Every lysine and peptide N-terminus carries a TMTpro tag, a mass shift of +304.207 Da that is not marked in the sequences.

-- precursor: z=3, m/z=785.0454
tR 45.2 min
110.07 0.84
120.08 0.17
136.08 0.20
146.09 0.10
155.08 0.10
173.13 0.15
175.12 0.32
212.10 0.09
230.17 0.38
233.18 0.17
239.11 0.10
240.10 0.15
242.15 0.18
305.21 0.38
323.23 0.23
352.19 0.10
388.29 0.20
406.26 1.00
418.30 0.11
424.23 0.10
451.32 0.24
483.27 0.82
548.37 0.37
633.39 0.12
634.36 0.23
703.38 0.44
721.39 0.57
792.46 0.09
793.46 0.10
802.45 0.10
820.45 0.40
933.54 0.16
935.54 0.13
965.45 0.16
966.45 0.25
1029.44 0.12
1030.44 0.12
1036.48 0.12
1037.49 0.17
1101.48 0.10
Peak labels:
155.08 int(GP)
175.12 y1
212.10 int(GPG)
242.15 int(LQ)
305.21 tag ion
406.26 b1
483.27 y5
634.36 b3
703.38 b4-H2O
721.39 b4
792.46 a5
802.45 b5-H2O
820.45 b5
933.54 b6
1029.44 y11-CH4SO
1030.44 y11-CH4SO iso1
Best match: TPMSVLQQAGGSM(+15.99)M(+15.99)DGPGPR
Match probability: 90%
PTMs: oxidation on M13 and oxidation on M14
Molecular formula: C90[13C]7H162N26[15N]2O33S3
Precursor error: -2.3 ppm
Matched intensity: 52%
Bond coverage: 7 of 19
Source protein: Serine/arginine repetitive matrix protein 2 (SRRM2, Q9UQ35)
Residues: 2144-2163
Taxon: Homo sapiens

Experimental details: Sampled organism(s): Homo sapiens. Recorded for this sample: strain: LNCaP; material: nuclear lysate. The sample was digested using trypsin. Instrument and fragmentation method: Orbitrap Exploris 480, HCD.